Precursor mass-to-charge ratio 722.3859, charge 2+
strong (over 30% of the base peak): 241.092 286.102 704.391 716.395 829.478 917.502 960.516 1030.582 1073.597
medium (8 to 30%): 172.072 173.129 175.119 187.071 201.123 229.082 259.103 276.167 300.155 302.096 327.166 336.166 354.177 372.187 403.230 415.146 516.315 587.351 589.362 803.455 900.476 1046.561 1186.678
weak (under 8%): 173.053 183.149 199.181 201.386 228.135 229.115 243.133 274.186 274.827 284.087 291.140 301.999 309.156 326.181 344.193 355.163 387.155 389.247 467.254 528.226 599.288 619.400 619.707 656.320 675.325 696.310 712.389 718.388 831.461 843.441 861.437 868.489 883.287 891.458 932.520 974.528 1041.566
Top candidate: LEQLSEEVLEVR
Posterior probability: 99%
Modified residues: none; Formula: C62H106N16O23; Calculated monoisotopic mass: 1442.7617 Da; Explained intensity: 23%; Bond coverage: 7 of 11; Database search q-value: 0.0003; Source protein: Ankyrin repeat domain 35 (Ankrd35, G3H2S2); Taxon: Cricetulus griseus; Neutral mass: 1442.757 Da; Residues whose order the peaks leave open: L1-E2, S5-V8
Interpreted peaks: 175.119 y1+, 274.186 y2+, 403.230 y3+, 516.315 y4+, 960.516 y8+, 1073.597 y9+, 243.133 b2+, 1041.566 b9+, 467.254 b4-NH3+
Looks chimeric with: GNSIIMLEALERV, charge 2, m/z 722.90; its peaks: 172.072 b2+, 259.103 b3+, 372.187 b4+, 587.351 y5+, 716.395 y6+, 829.478 y7+

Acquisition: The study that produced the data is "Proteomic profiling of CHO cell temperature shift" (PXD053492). Species sampled: Cricetulus griseus. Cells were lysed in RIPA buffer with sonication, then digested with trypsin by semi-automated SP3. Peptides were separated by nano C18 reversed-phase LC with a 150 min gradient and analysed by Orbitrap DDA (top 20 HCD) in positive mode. The proteins had been digested by trypsin. Fragmentation: HCD; instrument: Orbitrap Eclipse.